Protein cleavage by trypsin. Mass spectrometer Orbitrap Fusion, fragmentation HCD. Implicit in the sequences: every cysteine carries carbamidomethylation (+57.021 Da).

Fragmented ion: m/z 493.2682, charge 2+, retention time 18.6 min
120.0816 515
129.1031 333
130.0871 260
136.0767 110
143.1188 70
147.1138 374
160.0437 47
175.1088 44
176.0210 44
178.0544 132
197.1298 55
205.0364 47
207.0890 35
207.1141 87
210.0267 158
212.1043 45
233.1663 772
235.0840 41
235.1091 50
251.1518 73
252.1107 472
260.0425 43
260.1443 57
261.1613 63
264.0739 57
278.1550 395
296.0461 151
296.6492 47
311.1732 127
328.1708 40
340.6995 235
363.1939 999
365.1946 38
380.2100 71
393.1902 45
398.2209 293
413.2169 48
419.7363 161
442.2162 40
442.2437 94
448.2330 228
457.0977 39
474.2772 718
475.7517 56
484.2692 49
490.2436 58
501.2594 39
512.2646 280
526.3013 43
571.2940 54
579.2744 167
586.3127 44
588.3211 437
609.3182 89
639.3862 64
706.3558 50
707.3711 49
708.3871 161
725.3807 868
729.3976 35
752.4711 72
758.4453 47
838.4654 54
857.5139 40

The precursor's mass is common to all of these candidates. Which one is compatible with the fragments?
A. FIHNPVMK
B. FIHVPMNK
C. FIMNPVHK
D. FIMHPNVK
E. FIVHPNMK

A fits best.

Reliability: 0.99
Fragment ions: F immonium (120.0816), y1-H2O (129.1031), y1-NH3 (130.0871), y1 (147.1138), int. PV (197.1298), int. NP (212.1043), a2 (233.1663), int. IH (251.1518), int. HN (252.1107), y2-H2O (260.1443), b2 (261.1613), y2 (278.1550), b5-NH3²⁺ (296.6492), int. NPV (311.1732), int. PVM (328.1708), y6²⁺ (363.1939), int. IHN (365.1946), b3-H2O (380.2100), b3 (398.2209), y7²⁺ (419.7363), int. NPVM (442.2162), int. HNPV (448.2330), y4 (474.2772), parent-H2O²⁺ (484.2692), b4 (512.2646), y5-NH3 (571.2940), y5 (588.3211), b5 (609.3182), b6 (708.3871), y6 (725.3807), y7 (838.4654)